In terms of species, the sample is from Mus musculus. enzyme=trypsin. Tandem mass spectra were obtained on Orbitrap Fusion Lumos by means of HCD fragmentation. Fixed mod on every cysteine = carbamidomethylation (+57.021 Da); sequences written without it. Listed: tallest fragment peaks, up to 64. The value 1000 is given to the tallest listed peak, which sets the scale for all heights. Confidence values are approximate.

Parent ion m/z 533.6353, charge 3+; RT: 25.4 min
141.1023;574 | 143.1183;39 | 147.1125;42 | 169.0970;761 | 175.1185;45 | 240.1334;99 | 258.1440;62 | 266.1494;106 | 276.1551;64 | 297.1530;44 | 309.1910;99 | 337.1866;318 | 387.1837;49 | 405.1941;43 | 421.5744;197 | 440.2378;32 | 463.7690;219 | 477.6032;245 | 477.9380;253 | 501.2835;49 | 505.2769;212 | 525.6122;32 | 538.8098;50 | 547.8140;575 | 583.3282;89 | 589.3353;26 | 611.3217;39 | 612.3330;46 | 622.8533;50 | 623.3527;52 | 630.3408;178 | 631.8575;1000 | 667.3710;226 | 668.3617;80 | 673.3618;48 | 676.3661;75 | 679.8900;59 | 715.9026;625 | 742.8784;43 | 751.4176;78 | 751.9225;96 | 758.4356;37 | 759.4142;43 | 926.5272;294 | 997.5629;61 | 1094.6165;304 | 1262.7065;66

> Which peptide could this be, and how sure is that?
{"PAPAPAPAPAKPKEEK": 0.99}

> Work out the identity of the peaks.
a2 (141.1023); y1 (147.1125); b2 (169.0970); int(APA) (240.1334); y2-H2O (258.1440); b3 (266.1494); y2 (276.1551); a4 (309.1910); b4 (337.1866); y3-H2O (387.1837); y3 (405.1941); y8^2 (463.7690); y14^3 (477.6032); y14^3 isotope (477.9380); y15^3 (501.2835); b6 (505.2769); y10-H2O^2 (538.8098); y10^2 (547.8140); y11^2 (583.3282); b13-NH3^2 (589.3353); y5-H2O (612.3330); y12-H2O^2 (622.8533); y12-H2O^2 isotope (623.3527); y5 (630.3408); y12^2 (631.8575); y13^2 (667.3710); b8 (673.3618); y14^2 (715.9026); y15^2 (751.4176); y15^2 isotope (751.9225); y6 (758.4356); y8 (926.5272); y9 (997.5629); y10 (1094.6165); y12 (1262.7065)